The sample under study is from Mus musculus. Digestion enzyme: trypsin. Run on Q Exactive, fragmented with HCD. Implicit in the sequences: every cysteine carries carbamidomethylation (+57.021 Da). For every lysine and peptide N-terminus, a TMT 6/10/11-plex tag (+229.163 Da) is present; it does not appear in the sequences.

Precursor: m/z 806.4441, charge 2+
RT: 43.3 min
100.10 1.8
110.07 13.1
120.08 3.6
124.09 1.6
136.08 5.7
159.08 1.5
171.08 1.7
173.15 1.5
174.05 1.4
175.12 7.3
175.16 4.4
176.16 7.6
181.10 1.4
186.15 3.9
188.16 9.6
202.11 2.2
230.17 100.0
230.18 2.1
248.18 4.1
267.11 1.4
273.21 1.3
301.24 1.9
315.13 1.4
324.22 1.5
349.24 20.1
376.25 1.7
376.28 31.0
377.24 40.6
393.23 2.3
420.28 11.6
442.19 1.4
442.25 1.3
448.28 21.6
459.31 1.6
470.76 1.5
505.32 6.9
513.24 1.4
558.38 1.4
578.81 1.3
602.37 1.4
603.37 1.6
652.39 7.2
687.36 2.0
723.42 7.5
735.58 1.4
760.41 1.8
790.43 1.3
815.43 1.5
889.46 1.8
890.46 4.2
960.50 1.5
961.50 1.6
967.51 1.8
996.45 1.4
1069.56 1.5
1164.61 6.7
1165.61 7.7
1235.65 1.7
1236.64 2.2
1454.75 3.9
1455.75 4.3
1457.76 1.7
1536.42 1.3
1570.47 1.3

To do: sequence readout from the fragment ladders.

A precursor at m/z 806.4441 with charge 2+ means a neutral mass of 1610.874 Da.

y series, reading in from the C-terminus, initial value water plus a proton (19.018):
y1 376.28: +357.26 = K(+229.16)
y2 505.32: +129.04 = E
y3 652.39: +147.07 = F
y4 723.42: +71.03 = A
y? 1164.61: +441.19 = a gap of unknown composition
y? 1235.65: +71.04 = A
Step from the final y ion to the whole peptide (MH+): 376.23 = F with the terminal +229.16

For the b series, read from the N-terminus and start from a proton (1.007):
b1 377.24: +376.23 = F with the terminal +229.16
b2 448.28: +71.04 = A
b? 760.41: +312.13 = a gap of unknown composition
b? 889.46: +129.05 = E
b? 960.50: +71.04 = A
Mass difference, last b ion to MH+ minus H2O: 633.37 = a gap of unknown composition

Partial sequence: FA[312.13]EAFEK.

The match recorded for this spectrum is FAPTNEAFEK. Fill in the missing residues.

PTN accounts for the 312.13 gap (calc. 312.143).
Whole peptide: calculated 1610.871 Da, measured 1610.874.

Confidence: 99%
Peak identities: 230.17 is intact tag | 377.24 is b1 | 376.28 is y1 | 448.28 is b2 | 349.24 is a1 | 420.28 is a2 | 1165.61 is y8 13C | 723.42 is y4 | 652.39 is y3 | 505.32 is y2 | 1164.61 is y8 | 120.08 is imm F | 760.41 is b5 | 889.46 is b6 | 1235.65 is y9 | 961.50 is b7 13C | 960.50 is b7 | 315.13 is NEA internal | 442.19 is PTNE internal